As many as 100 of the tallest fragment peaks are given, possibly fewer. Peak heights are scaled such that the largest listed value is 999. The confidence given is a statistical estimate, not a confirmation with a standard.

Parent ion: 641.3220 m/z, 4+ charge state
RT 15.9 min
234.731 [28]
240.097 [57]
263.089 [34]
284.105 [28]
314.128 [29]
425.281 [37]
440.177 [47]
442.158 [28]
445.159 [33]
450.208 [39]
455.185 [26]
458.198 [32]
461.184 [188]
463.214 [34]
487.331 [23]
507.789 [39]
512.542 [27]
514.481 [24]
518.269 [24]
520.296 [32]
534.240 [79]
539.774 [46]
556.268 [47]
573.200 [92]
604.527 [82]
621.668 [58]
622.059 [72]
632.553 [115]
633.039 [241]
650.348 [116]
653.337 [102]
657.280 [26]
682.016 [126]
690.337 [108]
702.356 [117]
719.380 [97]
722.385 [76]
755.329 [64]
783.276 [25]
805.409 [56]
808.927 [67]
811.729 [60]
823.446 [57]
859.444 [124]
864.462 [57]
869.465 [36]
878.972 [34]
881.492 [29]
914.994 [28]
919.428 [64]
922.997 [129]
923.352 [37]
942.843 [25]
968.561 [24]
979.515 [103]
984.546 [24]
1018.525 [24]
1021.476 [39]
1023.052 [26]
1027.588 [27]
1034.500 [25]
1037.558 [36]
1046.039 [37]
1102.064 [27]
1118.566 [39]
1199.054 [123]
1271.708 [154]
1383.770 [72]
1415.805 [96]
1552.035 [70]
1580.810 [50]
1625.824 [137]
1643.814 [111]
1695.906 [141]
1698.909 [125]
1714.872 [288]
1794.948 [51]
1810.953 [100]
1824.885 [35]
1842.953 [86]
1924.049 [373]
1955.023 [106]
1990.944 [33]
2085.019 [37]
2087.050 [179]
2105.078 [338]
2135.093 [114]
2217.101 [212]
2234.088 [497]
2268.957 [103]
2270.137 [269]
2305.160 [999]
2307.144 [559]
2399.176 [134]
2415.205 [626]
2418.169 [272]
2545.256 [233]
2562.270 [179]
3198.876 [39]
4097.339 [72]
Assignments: 263.089 y2, 461.184 y4, 722.385 y12^2, 1714.872 y15, 1842.953 y16, 979.515 y17^2, 653.337 y17^3, 2105.078 y18, 702.356 y18^3, 2234.088 y19, 2305.160 y20, 811.729 y21^3, 919.428 b8, 2415.205 b21, 1625.824 y14-18, 2087.050 y18-18, 2217.101 y19-17, 240.097 b2-18, 440.177 b4-18, 2085.019 b18-17
Interpretation: [Acetyl]-SQAEFDKAAEEVKRLKTQPTDE
Reliability: 90%
Other candidates: none
Cleavages seen: 12 of 21
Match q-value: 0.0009
Source protein: Acyl-CoA-binding protein (Dbi, P31786)
Location: 2-23
Observed mass: 2561.259 Da
Stretches of unproven order: A9-E10, E11-Q18, P19-T20

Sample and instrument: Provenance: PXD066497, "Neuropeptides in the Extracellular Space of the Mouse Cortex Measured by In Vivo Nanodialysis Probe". Sample source (organism): Mus musculus. Digestion enzyme: none used. Instrument | timsTOF Pro.